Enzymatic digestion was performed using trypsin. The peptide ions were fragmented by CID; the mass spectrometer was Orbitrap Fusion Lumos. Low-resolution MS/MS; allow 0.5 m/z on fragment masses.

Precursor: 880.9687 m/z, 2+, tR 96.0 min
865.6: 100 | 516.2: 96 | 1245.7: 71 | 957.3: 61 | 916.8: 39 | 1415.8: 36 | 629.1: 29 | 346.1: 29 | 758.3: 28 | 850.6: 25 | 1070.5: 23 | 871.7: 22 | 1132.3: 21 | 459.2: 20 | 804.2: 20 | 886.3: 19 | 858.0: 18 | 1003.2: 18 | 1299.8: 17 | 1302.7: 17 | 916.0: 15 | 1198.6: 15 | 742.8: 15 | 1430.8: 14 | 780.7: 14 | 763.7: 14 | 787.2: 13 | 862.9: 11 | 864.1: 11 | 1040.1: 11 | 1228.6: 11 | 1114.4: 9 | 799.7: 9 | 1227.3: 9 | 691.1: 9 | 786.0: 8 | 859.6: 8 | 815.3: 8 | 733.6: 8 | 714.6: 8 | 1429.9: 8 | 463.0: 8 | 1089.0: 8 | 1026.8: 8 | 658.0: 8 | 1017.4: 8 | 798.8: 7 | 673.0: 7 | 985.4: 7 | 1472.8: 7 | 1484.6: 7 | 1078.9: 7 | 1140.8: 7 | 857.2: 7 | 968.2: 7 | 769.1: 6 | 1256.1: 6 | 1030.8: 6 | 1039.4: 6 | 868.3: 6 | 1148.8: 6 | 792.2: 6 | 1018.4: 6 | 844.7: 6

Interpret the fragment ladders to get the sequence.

Charge 2+ and m/z 880.9687 put the neutral mass of the precursor at 1759.923 Da.

We read the y series from the C-terminus, starting from water plus a proton (19.018):
y 346.1: +327.1 = possibly C(+125.05) + V
y 459.2: +113.1 = L/I
y 516.2: +57.0 = G
y 629.1: +112.9 = L/I
y 758.3: +129.2 = E
y 886.3: +128.0 = K/Q
y 957.3: +71.0 = A
y 1070.5: +113.2 = L/I
y 1198.6: +128.1 = K/Q
y 1299.8: +101.2 = T
y 1484.6: +184.8 = possibly A + N, or G + K/Q
From the last y ion to the whole peptide (MH+): 276.3 = possibly E + F, or E + M(+15.99), or L/I + Y

Starting from a proton (1.007), the b series reads from the N-terminus:
b 691.1: +690.1 = a stretch that the mass alone does not identify
b 804.2: +113.1 = L/I
b 1003.2: +199.0 = possibly A + K/Q
b 1132.3: +129.1 = E
b 1245.7: +113.4 = L/I
b 1302.7: +57.0 = G
b 1415.8: +113.1 = L/I
b 1472.8: +57.0 = G
From the end of the b ladder to the whole peptide (MH+, less water): 270.1 = possibly N + R

So far the sequence reads (276.3 Da)(184.8 Da)T(K/Q)LA(K/Q)ELGLG(270.1 Da), with masses in place of the unread parts. Any L could be I.

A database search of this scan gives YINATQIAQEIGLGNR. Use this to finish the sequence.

The gap of 276.3 is YI, calculated 276.147.
The gap of 184.8 is NA, calculated 185.080.
The gap of 270.1 is NR, calculated 270.144.
Whole peptide: calculated 1759.922 Da, measured 1759.923.

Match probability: 99%
Ions assigned:
- y5, 516.2
- b11, 1245.7
- y9, 957.3
- b13, 1415.8
- y6, 629.1
- y3, 346.1
- y7, 758.3
- y10, 1070.5
- p-H2O++, 871.7
- b10, 1132.3
- y4, 459.2
- b7, 804.2
- y8, 886.3
- b9, 1003.2
- y12, 1299.8
- b12, 1302.7
- y11, 1198.6
- y14++, 742.8
- b7-NH3, 787.2
- b11-NH3, 1228.6
- b10-H2O, 1114.4
- y15++, 799.7
- b6, 691.1
- b9-H2O, 985.4
- b14, 1472.8
- y14, 1484.6
- b8-H2O, 857.2
- y8-H2O, 868.3